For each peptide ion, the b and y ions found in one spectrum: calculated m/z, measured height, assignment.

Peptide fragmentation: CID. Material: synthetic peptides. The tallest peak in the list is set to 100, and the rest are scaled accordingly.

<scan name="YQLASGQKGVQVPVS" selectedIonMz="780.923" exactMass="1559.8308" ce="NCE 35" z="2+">
<mz_array>292.129 302.171 401.239 405.213 476.250 529.298 563.282 580.807 620.304 630.341 635.362 678.867 685.388 699.391 728.401 748.362 813.483 876.457 998.563 1032.547 1085.595 1156.632 1160.606 1259.674 1269.716</mz_array>
<intensity_array>3.0 37.0 8.0 4.0 3.0 3.0 1.0 5.0 1.0 14.0 2.0 13.0 3.0 1.0 28.0 5.0 2.0 3.0 4.0 9.0 6.0 4.0 12.0 100.0 3.0</intensity_array>
<ann>"b2" "y3" "y4" "b3" "b4" "y5" "b5" "b11²⁺" "b6" "b12²⁺" "y13²⁺" "b13²⁺" "y7" "y14²⁺" "b14²⁺" "b7" "y8" "b8" "y10" "b10" "y11" "y12" "b11" "b12" "y13"</ann>
</scan>

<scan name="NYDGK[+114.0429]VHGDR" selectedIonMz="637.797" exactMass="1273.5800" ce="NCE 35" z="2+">
<mz_array>278.114 290.146 346.654 347.167 393.140 396.188 413.220 441.731 450.162 464.717 484.226 493.228 499.244 550.741 580.776 583.295 692.300 791.368 825.433 882.454 928.427 985.449 997.481 1100.476 1160.544</mz_array>
<intensity_array>18.0 6.0 3.0 50.0 20.0 3.0 4.0 70.0 2.0 2.0 88.0 4.0 74.0 5.0 100.0 53.0 15.0 26.0 11.0 58.0 35.0 4.0 50.0 16.0 1.0</intensity_array>
<ann>"b2" "y2" "b5²⁺" "y3" "b3" "b6²⁺" "y6²⁺" "y7²⁺" "b4" "b7²⁺" "y4" "b8²⁺" "y8²⁺" "b9²⁺" "y9²⁺" "y5" "b5" "b6" "y6" "y7" "b7" "b8" "y8" "b9" "y9"</ann>
</scan>

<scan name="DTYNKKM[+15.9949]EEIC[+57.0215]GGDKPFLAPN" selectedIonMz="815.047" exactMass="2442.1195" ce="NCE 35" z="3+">
<mz_array>230.114 301.151 634.795 658.356 714.810 743.321 750.378 771.832 786.451 829.345 893.393 958.499 1015.521 1071.995 1107.514 1175.551 1268.583</mz_array>
<intensity_array>2.0 2.0 3.0 1.0 4.0 2.0 2.0 8.0 3.0 3.0 3.0 2.0 8.0 16.0 100.0 3.0 2.0</intensity_array>
<ann>"y2" "y3" "b10²⁺" "y6" "b11²⁺" "b12²⁺" "b6" "b13²⁺" "y7" "b14²⁺" "b15²⁺" "y9" "y10" "b18²⁺" "b19²⁺" "y11" "b10"</ann>
</scan>

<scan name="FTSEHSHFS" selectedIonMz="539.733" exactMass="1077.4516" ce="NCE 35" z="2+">
<mz_array>249.123 253.118 307.638 372.159 390.177 413.678 415.675 465.198 466.199 477.209 487.212 602.257 614.268 689.289 743.311 826.348 830.343 931.390</mz_array>
<intensity_array>10.0 16.0 2.0 3.0 6.0 17.0 24.0 3.0 17.0 11.0 100.0 8.0 12.0 3.0 5.0 25.0 33.0 3.0</intensity_array>
<ann>"b2" "y2" "y5²⁺" "y6²⁺" "y3" "b7²⁺" "y7²⁺" "b4" "y8²⁺" "y4" "b8²⁺" "b5" "y5" "b6" "y6" "b7" "y7" "y8"</ann>
</scan>

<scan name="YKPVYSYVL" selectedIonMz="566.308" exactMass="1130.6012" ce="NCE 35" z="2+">
<mz_array>231.170 292.166 394.234 451.226 481.266 484.776 488.287 500.761 644.329 651.350 738.382 840.450 901.445 1000.514</mz_array>
<intensity_array>11.0 35.0 4.0 18.0 8.0 2.0 14.0 100.0 12.0 15.0 11.0 59.0 36.0 50.0</intensity_array>
<ann>"y2" "b2" "y3" "b7²⁺" "y4" "y8²⁺" "b4" "b8²⁺" "y5" "b5" "b6" "y7" "b7" "b8"</ann>
</scan>

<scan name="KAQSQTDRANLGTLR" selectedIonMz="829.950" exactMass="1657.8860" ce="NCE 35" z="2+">
<mz_array>288.203 328.198 380.185 389.251 415.230 446.272 450.772 508.286 543.289 550.776 558.810 559.356 607.318 622.839 635.829 644.336 666.355 673.399 686.352 730.384 742.894 744.436 759.363 765.903 900.537 915.464 986.501 1015.564 1100.544 1116.612 1213.628 1270.650 1371.698 1484.782</mz_array>
<intensity_array>2.0 3.0 2.0 2.0 4.0 12.0 18.0 3.0 6.0 3.0 2.0 14.0 5.0 6.0 5.0 8.0 14.0 17.0 11.0 20.0 24.0 72.0 100.0 16.0 95.0 14.0 6.0 2.0 14.0 2.0 10.0 4.0 5.0 29.0</intensity_array>
<ann>"y2" "b3" "b7²⁺" "y3" "b4" "y4" "y8²⁺" "y9²⁺" "b5" "b10²⁺" "y10²⁺" "y5" "b11²⁺" "y11²⁺" "b12²⁺" "b6" "y12²⁺" "y6" "b13²⁺" "y13²⁺" "b14²⁺" "y7" "b7" "y14²⁺" "y8" "b8" "b9" "y9" "b10" "y10" "b11" "b12" "b13" "b14"</ann>
</scan>

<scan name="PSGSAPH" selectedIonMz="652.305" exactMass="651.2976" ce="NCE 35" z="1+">
<mz_array>242.114 253.130 324.167 329.146 400.183 411.199 468.220 497.235 555.252</mz_array>
<intensity_array>2.0 100.0 7.0 2.0 27.0 7.0 18.0 21.0 11.0</intensity_array>
<ann>"b3" "y2" "y3" "b4" "b5" "y4" "y5" "b6" "y6"</ann>
</scan>

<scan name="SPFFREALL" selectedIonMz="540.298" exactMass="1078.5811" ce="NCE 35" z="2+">
<mz_array>185.092 245.186 316.223 318.169 332.160 374.721 382.690 418.208 445.266 448.255 474.751 479.229 496.782 601.367 635.330 748.435 764.373 835.410 895.504 948.494</mz_array>
<intensity_array>10.0 28.0 2.0 2.0 12.0 8.0 12.0 22.0 5.0 62.0 100.0 9.0 42.0 21.0 10.0 34.0 18.0 58.0 33.0 39.0</intensity_array>
<ann>"b2" "y2" "y3" "b5²⁺" "b3" "y6²⁺" "b6²⁺" "b7²⁺" "y4" "y7²⁺" "b8²⁺" "b4" "y8²⁺" "y5" "b5" "y6" "b6" "b7" "y7" "b8"</ann>
</scan>

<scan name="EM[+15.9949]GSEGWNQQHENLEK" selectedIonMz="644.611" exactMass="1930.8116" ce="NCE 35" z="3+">
<mz_array>195.123 252.145 385.196 449.225 513.254 570.276 632.325 663.315 691.826 756.347 772.297 799.863 828.839</mz_array>
<intensity_array>2.0 1.0 9.0 1.0 2.0 26.0 31.0 12.0 100.0 28.0 2.0 9.0 54.0</intensity_array>
<ann>"y3²⁺" "y4²⁺" "y6²⁺" "y7²⁺" "y8²⁺" "y9²⁺" "y5" "y10²⁺" "y11²⁺" "y12²⁺" "b13²⁺" "y13²⁺" "b14²⁺"</ann>
</scan>

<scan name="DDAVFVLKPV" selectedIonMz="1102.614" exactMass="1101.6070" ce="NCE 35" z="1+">
<mz_array>343.234 401.167 456.318 548.235 555.386 647.304 702.455 760.388 801.523 872.560 888.483 985.535 987.587</mz_array>
<intensity_array>4.0 12.0 6.0 40.0 3.0 92.0 6.0 100.0 1.0 19.0 9.0 14.0 12.0</intensity_array>
<ann>"y3" "b4" "y4" "b5" "y5" "b6" "y6" "b7" "y7" "y8" "b8" "b9" "y9"</ann>
</scan>

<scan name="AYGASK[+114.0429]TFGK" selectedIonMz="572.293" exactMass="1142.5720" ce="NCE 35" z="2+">
<mz_array>204.134 235.108 292.129 351.203 363.166 391.214 426.732 450.198 452.250 455.243 470.730 499.241 536.775 692.336 694.388 781.420 793.384 852.457 909.479 940.452 997.474</mz_array>
<intensity_array>7.0 19.0 18.0 14.0 7.0 9.0 7.0 3.0 24.0 66.0 1.0 2.0 43.0 12.0 18.0 57.0 8.0 16.0 100.0 11.0 8.0</intensity_array>
<ann>"y2" "b2" "b3" "y3" "b4" "y6²⁺" "y7²⁺" "b5" "y4" "y8²⁺" "b8²⁺" "b9²⁺" "y9²⁺" "b6" "y5" "y6" "b7" "y7" "y8" "b8" "b9"</ann>
</scan>